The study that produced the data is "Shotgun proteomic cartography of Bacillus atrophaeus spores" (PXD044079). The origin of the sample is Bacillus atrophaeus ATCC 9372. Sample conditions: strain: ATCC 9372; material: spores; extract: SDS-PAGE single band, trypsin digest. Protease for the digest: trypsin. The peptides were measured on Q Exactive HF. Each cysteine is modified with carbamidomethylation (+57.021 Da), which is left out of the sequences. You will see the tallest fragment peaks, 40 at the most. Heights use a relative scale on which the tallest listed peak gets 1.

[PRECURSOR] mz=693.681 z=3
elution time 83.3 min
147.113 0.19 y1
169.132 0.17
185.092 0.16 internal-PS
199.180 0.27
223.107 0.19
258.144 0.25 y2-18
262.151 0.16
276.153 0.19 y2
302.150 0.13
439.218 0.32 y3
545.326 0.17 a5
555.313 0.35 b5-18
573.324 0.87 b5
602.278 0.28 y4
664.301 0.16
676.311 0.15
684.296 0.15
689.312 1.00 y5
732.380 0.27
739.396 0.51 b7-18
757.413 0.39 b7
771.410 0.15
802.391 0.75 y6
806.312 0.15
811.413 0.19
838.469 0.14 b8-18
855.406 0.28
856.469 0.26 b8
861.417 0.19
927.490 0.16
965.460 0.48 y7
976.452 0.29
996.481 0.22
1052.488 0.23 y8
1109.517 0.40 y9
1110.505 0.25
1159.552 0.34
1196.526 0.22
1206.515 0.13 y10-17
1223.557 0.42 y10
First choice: KTETIPSVNGSYLSYYEK (confident, 99%)
Mods: none
Molecular formula: C94H143N21O32
Explained intensity: 65%
Taxon: Bacillus atrophaeus
Neutral mass: 2078.021 Da
Stretches of unproven order: K1-I5, P6-S7